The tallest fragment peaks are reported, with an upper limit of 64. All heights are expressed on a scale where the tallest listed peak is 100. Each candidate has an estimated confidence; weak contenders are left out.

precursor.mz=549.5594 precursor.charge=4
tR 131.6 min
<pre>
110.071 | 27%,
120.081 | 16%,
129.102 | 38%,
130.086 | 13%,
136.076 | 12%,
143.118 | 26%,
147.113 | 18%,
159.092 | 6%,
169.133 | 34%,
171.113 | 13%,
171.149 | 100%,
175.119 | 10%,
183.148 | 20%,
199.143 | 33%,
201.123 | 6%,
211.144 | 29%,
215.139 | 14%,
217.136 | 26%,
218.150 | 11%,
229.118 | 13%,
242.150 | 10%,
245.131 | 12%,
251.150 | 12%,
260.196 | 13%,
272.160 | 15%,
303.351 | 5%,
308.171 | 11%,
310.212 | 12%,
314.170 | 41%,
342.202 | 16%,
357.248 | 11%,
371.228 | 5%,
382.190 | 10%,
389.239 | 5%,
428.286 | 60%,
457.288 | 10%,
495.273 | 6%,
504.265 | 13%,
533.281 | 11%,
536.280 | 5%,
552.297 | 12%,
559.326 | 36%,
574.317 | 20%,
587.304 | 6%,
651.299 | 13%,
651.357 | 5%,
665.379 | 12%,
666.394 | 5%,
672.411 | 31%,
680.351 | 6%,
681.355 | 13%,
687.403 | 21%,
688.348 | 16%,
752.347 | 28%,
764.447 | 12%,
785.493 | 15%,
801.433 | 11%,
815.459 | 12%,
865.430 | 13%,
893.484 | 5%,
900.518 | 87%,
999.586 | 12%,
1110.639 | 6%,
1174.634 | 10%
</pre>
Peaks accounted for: 147.113 -> y(1) | 260.196 -> y(2) | 389.239 -> y(3) | 504.265 -> y(4) | 651.299 -> y(5) | 752.347 -> y(6) | 865.430 -> y(7) | 1174.634 -> y(10) | 245.131 -> b(2) | 495.273 -> b(4) | 552.297 -> b(5) | 665.379 -> b(6) | 764.447 -> b(7) | 893.484 -> b(8) | 129.102 -> y(1)-H2O | 130.086 -> y(1)-NH3 | 371.228 -> y(3)-H2O | 587.304 -> y(5)-CH4SO | 688.348 -> y(6)-CH4SO | 801.433 -> y(7)-CH4SO | 1110.639 -> y(10)-CH4SO | 217.136 -> a(2) | 308.171 -> internal-IHG | 310.212 -> internal-PIV | 342.202 -> internal-LVE | 382.190 -> internal-MIH | 110.071 -> imm H
Call: LMIHGLVEKPIVLTM[Oxidation]DELK [99%]
Mods: oxidation on M15
Formula: C99H171N23O28S2
Calculated monoisotopic mass: 2194.2105 Da
Intensity explained: 32%
Cleavages seen: 14 of 18

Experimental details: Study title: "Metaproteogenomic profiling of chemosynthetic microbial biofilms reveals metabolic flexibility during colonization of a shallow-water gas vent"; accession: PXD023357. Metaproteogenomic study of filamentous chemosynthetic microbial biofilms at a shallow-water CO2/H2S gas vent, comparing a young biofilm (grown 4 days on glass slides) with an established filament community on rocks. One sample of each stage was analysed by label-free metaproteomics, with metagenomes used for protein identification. Conditions of this sample: organism: microbial mat metagenome (Epsilon- and Gammaproteobacteria); material: filamentous microbial biofilm; setting: shallow-water marine gas vent, about 3 m depth; extract: total protein, Laemmli buffer and urea, in-gel trypsin digest; method: label-free nanoLC-MS/MS, C18, Q Exactive HF, data-dependent acquisition. Proteolysis: trypsin.